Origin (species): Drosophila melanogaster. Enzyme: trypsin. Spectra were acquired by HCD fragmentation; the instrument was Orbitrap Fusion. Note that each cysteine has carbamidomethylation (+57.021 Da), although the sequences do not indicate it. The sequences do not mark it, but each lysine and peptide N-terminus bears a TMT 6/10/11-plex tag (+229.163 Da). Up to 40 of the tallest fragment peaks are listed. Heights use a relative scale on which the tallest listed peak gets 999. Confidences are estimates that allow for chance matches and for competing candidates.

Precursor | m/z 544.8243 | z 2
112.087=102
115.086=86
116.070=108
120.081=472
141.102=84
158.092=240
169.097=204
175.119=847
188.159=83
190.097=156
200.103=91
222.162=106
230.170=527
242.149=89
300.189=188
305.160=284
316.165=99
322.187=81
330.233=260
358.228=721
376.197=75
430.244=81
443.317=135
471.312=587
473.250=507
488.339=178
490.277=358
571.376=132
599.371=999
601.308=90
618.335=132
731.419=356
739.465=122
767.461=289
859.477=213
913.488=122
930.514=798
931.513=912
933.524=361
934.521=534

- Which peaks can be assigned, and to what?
  y1 +R	175.119
y2 +F	322.187
y4 +PA	490.277
y5 +Q	618.335
y6 +I	731.419
b1 +Q	358.228
b2 +I	471.312
b3 +Q	599.371
b5 +PA	767.461
y1-NH3	158.092
y2-NH3	305.160
y3-NH3	376.197
y4-NH3	473.250
y5-NH3	601.308
a1	330.233
a2	443.317
a3	571.376
a5	739.465
int(PA-CO)	141.102
int(PA)	169.097
int(IQ)	242.149
int(PAF)	316.165
imm(R-NH3)	112.087
imm(F)	120.081
whole tag	230.170

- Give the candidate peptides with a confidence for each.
  QIQPAFR
ID confidence: firm
Other possibilities: none

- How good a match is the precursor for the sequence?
  A theoretical m/z of 544.8243 puts the error at -0.1 ppm.